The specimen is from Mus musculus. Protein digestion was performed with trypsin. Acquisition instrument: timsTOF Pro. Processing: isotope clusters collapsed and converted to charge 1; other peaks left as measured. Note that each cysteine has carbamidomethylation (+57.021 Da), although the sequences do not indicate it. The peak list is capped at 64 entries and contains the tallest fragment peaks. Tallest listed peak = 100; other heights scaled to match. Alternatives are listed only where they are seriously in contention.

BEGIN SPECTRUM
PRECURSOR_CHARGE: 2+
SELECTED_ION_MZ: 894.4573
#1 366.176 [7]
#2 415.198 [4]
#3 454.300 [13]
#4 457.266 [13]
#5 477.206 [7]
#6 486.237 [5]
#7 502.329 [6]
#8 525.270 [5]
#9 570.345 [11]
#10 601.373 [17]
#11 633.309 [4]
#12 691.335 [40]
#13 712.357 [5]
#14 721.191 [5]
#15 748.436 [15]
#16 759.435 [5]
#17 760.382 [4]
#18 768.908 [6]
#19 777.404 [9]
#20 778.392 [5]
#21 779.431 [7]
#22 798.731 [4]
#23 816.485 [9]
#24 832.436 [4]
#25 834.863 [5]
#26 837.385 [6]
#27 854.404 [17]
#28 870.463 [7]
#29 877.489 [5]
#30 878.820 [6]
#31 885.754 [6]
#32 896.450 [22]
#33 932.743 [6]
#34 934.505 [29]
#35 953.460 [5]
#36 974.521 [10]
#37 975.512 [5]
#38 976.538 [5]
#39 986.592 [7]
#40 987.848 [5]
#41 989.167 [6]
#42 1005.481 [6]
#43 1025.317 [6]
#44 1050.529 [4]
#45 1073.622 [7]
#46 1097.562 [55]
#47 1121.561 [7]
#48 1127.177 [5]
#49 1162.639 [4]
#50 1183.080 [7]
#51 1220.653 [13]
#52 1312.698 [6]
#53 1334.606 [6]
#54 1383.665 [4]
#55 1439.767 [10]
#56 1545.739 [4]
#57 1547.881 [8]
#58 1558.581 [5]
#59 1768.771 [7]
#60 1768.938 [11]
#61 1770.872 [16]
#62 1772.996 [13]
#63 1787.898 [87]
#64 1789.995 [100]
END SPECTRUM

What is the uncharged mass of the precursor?
1786.900 Da = 2 × (m/z − 1.00728).

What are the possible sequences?
SFNQK(hib)YGEFFPLPK
Confidence: strong

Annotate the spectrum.
454.300 y4
601.373 y5
748.436 y6
877.489 y7
934.505 y8
1097.562 y9
1439.767 y11
777.404 y12++
477.206 b4
691.335 b5
854.404 b6
1334.606 b10
837.385 b6-NH3
1787.898 prec